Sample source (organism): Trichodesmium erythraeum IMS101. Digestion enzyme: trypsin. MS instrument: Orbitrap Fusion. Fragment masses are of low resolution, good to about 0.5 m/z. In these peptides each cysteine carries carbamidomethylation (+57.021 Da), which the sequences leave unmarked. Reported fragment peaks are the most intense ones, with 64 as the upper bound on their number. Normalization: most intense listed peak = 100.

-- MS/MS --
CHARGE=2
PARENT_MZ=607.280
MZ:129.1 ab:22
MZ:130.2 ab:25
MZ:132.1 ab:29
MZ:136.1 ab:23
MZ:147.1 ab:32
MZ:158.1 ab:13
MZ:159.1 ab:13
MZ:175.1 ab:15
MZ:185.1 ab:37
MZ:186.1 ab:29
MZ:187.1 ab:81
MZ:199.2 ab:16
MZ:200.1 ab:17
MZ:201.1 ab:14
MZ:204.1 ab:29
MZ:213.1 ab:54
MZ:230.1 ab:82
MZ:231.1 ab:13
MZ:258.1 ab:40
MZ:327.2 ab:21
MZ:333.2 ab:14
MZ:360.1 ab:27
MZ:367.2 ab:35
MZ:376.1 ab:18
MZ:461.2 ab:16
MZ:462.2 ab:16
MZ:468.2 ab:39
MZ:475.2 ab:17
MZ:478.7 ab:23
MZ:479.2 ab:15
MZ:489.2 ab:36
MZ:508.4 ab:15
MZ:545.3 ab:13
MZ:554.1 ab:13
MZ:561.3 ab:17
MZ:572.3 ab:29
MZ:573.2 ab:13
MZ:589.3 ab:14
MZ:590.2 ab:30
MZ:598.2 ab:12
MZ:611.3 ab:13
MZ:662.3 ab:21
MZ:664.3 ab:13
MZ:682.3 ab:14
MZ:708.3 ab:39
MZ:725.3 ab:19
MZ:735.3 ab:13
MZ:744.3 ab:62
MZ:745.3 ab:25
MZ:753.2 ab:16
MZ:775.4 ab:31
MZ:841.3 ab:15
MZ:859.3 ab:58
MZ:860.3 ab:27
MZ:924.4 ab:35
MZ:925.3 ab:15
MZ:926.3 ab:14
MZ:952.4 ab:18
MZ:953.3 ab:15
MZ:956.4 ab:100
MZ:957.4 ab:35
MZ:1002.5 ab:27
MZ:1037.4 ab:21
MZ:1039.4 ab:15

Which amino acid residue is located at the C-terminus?
Lysine, written K.

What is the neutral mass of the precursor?
M = (m/z − 1.00728) × 2 = 1212.545 Da.

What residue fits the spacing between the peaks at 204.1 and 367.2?
The gap equals 163.1 and corresponds to tyrosine (Y), which has a residue mass of 163.1.

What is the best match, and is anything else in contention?
AWPDFETYGK (confidence 99%)

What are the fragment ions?
129.1: y(1)-H2O
136.1: imm Y
147.1: y(1)
159.1: imm W
187.1: y(2)-NH3
204.1: y(2)
230.1: a(2)
258.1: b(2)
327.2: a(3)
367.2: y(3)
468.2: y(4)
478.7: y(8)++
589.3: a(5)
598.2: precursor-H2O++
744.3: y(6)
745.3: y(6) iso1
841.3: y(7)-H2O
859.3: y(7)
860.3: y(7) iso1
956.4: y(8)
957.4: y(8) iso1
1039.4: a(9)